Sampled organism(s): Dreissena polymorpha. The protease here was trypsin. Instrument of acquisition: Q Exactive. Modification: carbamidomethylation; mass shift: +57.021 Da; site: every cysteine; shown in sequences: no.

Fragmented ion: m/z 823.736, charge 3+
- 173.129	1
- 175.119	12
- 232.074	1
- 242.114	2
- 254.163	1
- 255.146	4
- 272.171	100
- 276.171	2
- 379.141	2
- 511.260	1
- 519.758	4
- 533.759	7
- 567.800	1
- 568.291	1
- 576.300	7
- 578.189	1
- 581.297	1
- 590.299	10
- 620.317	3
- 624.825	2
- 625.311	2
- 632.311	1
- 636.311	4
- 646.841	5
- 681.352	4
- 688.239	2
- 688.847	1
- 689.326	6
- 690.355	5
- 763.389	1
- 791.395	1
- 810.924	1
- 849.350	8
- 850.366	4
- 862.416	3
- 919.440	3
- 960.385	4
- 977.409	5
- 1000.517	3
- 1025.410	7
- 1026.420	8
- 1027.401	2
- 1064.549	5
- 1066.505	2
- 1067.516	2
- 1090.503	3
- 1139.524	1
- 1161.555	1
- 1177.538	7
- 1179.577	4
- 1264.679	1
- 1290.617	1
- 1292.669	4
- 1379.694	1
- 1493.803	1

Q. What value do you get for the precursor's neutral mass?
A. 2468.186 Da. Working: subtract the proton mass 1.00728 from the m/z, then multiply by 3.

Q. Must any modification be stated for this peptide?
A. No, nothing to report.

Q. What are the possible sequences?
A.
  GTTEKHHAGFLISLQCGGSTDPR | 99%

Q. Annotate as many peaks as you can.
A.
175.119,y1
242.114,b3-H2O
254.163,y2-H2O
255.146,y2-NH3
272.171,y2
533.759,b10^2
581.297,b11-H2O^2
590.299,b11^2
632.311,y6
636.311,b6-H2O
646.841,b12^2
681.352,b13-H2O^2
689.326,y7
690.355,b13^2
763.389,a7
791.395,b7
810.924,b15^2
849.350,y8
862.416,b8
919.440,b9
960.385,y9-NH3
977.409,y9
1066.505,b10
1067.516,b10 13C
1090.503,y10
1139.524,b22-NH3^2
1177.538,y11
1179.577,b11
1264.679,a12
1290.617,y12
1292.669,b12
1379.694,b13

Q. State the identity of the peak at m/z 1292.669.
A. m/z 1292.669 is identified as b12, representing the first 12 residues (GTTEKHHAGFLI), charge 1+.

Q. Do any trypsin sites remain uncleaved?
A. Missed sites: 1, after K5.

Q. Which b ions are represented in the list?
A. b7, b8, b9, b10, b11, b12, b13 and b15.